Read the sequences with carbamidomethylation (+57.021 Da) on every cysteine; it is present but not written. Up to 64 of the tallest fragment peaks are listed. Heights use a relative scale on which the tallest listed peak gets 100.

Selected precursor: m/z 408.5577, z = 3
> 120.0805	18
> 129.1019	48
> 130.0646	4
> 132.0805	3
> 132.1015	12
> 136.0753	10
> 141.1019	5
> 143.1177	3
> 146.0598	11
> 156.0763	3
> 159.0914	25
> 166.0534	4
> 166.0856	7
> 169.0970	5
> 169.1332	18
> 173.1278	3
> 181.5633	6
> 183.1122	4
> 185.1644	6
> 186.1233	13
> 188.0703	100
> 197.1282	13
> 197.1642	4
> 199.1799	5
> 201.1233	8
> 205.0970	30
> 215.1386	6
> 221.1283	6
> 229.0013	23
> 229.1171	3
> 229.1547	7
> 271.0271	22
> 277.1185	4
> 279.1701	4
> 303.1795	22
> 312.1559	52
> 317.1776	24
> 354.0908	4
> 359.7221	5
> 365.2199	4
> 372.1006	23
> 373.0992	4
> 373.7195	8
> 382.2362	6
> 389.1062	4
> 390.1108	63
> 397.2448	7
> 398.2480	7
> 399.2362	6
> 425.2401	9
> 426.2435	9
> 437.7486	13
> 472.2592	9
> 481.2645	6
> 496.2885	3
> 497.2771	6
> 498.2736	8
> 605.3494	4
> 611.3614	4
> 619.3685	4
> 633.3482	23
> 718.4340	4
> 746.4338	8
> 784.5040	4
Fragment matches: 132.1015 = y1; 399.2362 = b3; 496.2885 = b4; 633.3482 = b5; 317.1776 = b5 2+; 746.4338 = b6; 373.7195 = b6 2+; 437.7486 = b7 2+; 481.2645 = b8 2+; 472.2592 = b8-H2O 2+; 605.3494 = a5; 718.4340 = a6
Likeliest peptide: LREPHLQSML
Certainty: highly likely
Mods: none; Chemical formula: C53H90N16O15S; Error: +1.7 ppm; Share of listed intensity explained: 15%; Backbone bonds with an ion: 7 of 9; Source protein: Protein TANC2 (TANC2, Q9HCD6); Protein positions: 493-502; Taxon: Homo sapiens; Precursor neutral mass: 1222.651 Da; Residues the ladder does not order: L1-E3

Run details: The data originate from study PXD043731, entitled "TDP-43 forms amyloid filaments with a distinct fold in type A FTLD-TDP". The sample comes from Homo sapiens. Proteins were digested with chymotrypsin. The peptide ions were fragmented by HCD; the mass spectrometer was Orbitrap Eclipse.